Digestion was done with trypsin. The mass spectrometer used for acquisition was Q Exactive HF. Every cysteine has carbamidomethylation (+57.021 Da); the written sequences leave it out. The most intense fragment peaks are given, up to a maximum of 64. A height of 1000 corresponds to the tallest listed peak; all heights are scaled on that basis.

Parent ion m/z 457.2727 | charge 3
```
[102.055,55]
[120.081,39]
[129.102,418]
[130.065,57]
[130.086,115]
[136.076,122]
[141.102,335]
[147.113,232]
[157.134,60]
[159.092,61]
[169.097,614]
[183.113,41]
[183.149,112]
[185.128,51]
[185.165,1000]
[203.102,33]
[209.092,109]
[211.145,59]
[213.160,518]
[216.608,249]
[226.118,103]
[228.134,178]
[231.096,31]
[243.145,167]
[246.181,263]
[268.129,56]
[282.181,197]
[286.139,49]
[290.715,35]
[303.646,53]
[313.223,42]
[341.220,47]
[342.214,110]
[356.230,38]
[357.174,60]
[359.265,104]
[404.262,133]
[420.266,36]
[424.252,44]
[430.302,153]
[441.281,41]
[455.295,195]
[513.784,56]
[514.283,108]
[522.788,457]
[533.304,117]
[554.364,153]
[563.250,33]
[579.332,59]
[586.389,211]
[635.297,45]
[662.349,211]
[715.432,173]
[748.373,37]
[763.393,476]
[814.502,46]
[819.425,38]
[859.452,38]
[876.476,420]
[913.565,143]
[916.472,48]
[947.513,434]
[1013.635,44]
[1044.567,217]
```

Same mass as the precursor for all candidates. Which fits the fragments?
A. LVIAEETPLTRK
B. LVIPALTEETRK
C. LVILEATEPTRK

B - LVIPALTEETRK.

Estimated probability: 99%
Peak assignments: 147.113 [y1], 404.262 [y3], 533.304 [y4], 662.349 [y5], 763.393 [y6], 876.476 [y7], 947.513 [y8], 1044.567 [y9], 522.788 [y9++], 579.332 [y10++], 213.160 [b2], 129.102 [y1-H2O], 130.086 [y1-NH3], 859.452 [y7-NH3], 513.784 [y9-H2O++], 185.165 [a2], 141.102 [PA-CO internal], 157.134 [AL-CO internal], 169.097 [PA internal], 183.149 [IP-CO internal], 185.128 [AL internal], 203.102 [TE-CO internal], 211.145 [IP internal], 231.096 [TE internal], 282.181 [IPA internal], 102.055 [imm. E]
Probably mixed in: INKVVVEGVAIVK, 3+, precursor 456.63. Ions: 228.134 [b2], 246.181 [y2], 356.230 [b3], 359.265 [y3], 430.302 [y4], 455.295 [b4], 554.364 [b5], 586.389 [y6], 715.432 [y7], 814.502 [y8]